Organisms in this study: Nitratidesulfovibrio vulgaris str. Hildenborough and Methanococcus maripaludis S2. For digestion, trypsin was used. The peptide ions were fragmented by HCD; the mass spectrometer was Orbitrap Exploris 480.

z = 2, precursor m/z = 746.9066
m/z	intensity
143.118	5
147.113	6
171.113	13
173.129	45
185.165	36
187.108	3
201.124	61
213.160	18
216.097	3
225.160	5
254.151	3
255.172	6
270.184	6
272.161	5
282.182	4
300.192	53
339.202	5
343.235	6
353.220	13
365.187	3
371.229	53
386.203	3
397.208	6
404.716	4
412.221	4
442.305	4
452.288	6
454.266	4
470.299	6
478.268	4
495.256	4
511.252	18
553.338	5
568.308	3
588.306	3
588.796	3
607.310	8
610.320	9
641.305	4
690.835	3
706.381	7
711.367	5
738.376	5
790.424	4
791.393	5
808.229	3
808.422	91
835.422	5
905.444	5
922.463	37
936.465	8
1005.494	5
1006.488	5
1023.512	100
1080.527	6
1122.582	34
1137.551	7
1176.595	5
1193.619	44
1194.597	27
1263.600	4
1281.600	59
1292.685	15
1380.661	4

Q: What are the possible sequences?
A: SIVAVTNPTVNSYK
Posterior probability: 99%

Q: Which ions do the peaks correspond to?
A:
  143.118 internal-VA-28
  147.113 y(1)
  171.113 internal-VA
  173.129 a(2)
  201.124 b(2)
  216.097 internal-TN
  254.151 internal-AVT-18
  270.184 internal-VAV
  272.161 internal-AVT
  282.182 b(3)-18
  300.192 b(3)
  343.235 a(4)
  353.220 b(4)-18
  371.229 b(4)
  386.203 internal-AVTN
  397.208 y(3)
  404.716 y(7)^2
  412.221 internal-VTNP
  442.305 a(5)
  452.288 b(5)-18
  470.299 b(5)
  511.252 y(4)
  553.338 b(6)-18
  588.306 y(11)-18^2
  588.796 y(11)-17^2
  610.320 y(5)
  711.367 y(6)
  791.393 y(7)-17
  808.422 y(7)
  905.444 y(8)-17
  922.463 y(8)
  1005.494 y(9)-18
  1006.488 y(9)-17
  1023.512 y(9)
  1122.582 y(10)
  1176.595 y(11)-17
  1193.619 y(11)
  1292.685 y(12)
Probably co-isolated: IVSGGGSTEVELSMK/2 at m/z 747.38, with b(2) 213.160, y(3) 365.187, y(4) 478.268, y(5) 607.310, y(6) 706.381, y(7) 835.422, y(10) 1080.527, y(11) 1137.551, y(13) 1281.600, y(14) 1380.661